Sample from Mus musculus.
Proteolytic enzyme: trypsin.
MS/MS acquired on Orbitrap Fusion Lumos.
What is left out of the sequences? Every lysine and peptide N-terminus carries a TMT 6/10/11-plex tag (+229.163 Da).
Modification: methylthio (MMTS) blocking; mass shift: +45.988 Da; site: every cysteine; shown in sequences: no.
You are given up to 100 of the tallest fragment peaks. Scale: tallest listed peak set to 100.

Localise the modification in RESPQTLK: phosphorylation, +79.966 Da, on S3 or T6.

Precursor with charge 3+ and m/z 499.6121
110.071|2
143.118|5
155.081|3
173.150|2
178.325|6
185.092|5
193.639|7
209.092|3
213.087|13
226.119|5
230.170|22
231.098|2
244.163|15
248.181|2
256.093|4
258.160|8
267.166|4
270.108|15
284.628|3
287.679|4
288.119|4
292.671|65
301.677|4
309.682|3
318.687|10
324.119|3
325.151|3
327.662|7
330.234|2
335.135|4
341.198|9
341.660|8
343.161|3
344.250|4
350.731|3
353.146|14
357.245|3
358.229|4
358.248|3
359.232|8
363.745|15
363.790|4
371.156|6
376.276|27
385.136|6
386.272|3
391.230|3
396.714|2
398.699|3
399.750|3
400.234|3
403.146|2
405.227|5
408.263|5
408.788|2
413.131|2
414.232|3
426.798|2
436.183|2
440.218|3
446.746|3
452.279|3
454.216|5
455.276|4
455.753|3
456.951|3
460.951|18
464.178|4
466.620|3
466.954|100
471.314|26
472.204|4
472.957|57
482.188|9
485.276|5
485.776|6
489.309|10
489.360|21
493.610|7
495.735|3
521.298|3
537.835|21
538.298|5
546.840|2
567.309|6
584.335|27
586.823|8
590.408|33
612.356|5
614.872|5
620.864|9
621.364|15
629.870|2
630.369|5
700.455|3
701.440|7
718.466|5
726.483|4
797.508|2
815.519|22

S3 accounts for b3(2+) at 341.660, y3 at 590.408 and y5 at 815.519, which T6 cannot do. Result: site S3, RES(ph)PQTLK.

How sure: secure
Assigned peaks:
m/z 376.276: y1
m/z 489.360: y2
m/z 590.408: y3
m/z 718.466: y4
m/z 815.519: y5
m/z 408.263: y5(2+)
m/z 386.272: b1
m/z 193.639: b1(2+)
m/z 258.160: b2(2+)
m/z 341.660: b3(2+)
m/z 454.216: b5(2+)
m/z 700.455: y4-H2O
m/z 701.440: y4-NH3
m/z 350.731: y4-H2O(2+)
m/z 797.508: y5-H2O
m/z 399.750: y5-NH3(2+)
m/z 584.335: b3-H3PO4
m/z 292.671: b3-H3PO4(2+)
m/z 341.198: b4-H3PO4(2+)
m/z 405.227: b5-H3PO4(2+)
m/z 455.753: b6-H3PO4(2+)
m/z 495.735: b6-H2O(2+)
m/z 466.954: p-H3PO4(3+)
m/z 493.610: p-H2O(3+)
m/z 226.119: internal-PQ
m/z 230.170: tag ion